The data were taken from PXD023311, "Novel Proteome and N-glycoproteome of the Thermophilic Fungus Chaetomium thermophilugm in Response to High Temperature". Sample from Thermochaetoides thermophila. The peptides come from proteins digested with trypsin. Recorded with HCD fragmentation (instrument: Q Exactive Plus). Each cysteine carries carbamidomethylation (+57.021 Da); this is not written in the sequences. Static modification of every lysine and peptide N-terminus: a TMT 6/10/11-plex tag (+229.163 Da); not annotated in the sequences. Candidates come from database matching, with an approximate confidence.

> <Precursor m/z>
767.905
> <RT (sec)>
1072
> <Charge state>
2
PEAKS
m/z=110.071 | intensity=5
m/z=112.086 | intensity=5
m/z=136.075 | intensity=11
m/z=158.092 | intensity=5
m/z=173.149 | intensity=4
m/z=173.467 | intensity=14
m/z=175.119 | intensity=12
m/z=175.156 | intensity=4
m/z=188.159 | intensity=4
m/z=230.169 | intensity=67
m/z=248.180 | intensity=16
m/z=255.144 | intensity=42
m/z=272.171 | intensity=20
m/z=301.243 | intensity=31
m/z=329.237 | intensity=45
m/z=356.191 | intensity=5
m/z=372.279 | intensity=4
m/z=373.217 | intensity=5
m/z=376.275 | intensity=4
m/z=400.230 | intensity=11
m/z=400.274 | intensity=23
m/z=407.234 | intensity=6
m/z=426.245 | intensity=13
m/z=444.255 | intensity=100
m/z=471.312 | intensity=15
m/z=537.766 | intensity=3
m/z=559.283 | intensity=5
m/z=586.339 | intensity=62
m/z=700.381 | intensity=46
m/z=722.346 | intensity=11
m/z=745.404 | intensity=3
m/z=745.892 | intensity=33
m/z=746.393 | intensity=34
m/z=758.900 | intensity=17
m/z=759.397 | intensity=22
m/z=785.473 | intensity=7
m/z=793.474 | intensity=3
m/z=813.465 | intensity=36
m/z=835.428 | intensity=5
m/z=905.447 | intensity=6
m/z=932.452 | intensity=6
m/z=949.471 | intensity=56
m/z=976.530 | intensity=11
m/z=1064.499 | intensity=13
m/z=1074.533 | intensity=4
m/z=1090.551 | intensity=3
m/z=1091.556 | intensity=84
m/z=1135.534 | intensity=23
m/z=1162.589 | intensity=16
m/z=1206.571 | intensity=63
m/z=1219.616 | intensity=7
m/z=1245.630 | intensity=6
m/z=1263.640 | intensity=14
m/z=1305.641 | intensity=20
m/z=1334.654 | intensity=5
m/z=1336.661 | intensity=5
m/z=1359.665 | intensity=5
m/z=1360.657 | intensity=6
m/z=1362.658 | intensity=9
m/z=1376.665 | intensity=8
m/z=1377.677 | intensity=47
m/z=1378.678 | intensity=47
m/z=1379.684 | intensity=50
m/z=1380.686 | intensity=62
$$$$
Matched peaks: 112.09 imm R-NH3, 136.08 imm Y, 158.09 y1-NH3, 175.12 y1, 230.17 cleaved tag, 255.14 y2-NH3, 272.17 y2, 301.24 a1, 329.24 b1, 356.19 y3-NH3, 372.28 a2, 373.22 y3, 400.27 b2, 426.25 y4-H2O, 444.26 y4, 471.31 b3, 559.28 y5, 586.34 b4, 700.38 b5, 722.35 y6, 758.90 precursor-H2O^2+, 759.40 precursor-NH3^2+, 785.47 a6, 813.47 b6, 835.43 y7, 932.45 y8-NH3, 949.47 y8, 976.53 b7, 1064.50 y9, 1074.53 b8-NH3, 1091.56 b8, 1135.53 y10, 1162.59 b9, 1206.57 y11, 1245.63 b10-H2O, 1263.64 b10
Proposed peptide: VAADNIYDATPR
Confidence in the match: very strong
Could also be: none
PTMs: only the fixed ones; Calculated mass: 1533.7990 Da; Share of listed intensity explained: 68%; Backbone bonds with an ion: 11 of 11; Protein: Uncharacterized protein (CTHT_0011520, G0S0W9); Precursor neutral mass: 1533.795 Da